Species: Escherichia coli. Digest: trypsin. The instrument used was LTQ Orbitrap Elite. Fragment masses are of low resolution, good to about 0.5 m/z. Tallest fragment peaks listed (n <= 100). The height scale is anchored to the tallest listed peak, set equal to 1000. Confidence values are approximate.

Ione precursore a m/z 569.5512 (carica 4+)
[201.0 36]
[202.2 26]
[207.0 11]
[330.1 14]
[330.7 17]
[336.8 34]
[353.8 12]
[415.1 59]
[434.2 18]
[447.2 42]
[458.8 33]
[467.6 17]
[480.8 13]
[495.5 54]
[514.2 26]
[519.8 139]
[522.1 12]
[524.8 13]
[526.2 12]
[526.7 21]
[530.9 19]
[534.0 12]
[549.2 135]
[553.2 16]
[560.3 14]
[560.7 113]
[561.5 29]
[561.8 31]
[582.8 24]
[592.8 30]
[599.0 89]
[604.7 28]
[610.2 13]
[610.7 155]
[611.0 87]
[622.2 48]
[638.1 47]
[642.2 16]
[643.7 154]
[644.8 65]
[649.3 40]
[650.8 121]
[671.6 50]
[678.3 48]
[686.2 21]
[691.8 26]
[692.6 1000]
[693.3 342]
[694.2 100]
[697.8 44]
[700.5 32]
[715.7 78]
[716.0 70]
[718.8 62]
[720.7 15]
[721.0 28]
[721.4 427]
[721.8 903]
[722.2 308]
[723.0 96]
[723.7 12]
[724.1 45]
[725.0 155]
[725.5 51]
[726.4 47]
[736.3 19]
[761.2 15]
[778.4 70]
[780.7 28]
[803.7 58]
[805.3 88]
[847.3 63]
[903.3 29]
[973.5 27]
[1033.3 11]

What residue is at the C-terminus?
Lysine (K)

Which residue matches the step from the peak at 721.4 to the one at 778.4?
The observed gap, 57.0, agrees with the residue mass of glycine (G), 57.0.

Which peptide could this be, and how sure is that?
ISFVDRSEVLTHIGNEM(ox)LAK (secure, 98%)

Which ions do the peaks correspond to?
721.4 [y6], 778.4 [y7], 622.2 [y11++], 671.6 [y12++], 610.7 [y16+++], 721.8 [y19+++], 447.2 [b4], 805.3 [b7], 693.3 [b12++], 700.5 [b6-H2O]

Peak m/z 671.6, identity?
Assignment for m/z 671.6: y12++, i.e. the last 12 residues (VLTHIGNEMLAK), charge 2+.

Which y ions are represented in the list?
y6, y7, y11, y12, y16 and y19.

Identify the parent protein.
PTS system galactitol-specific EIIA component (gatA, P69814), residues 10 to 29.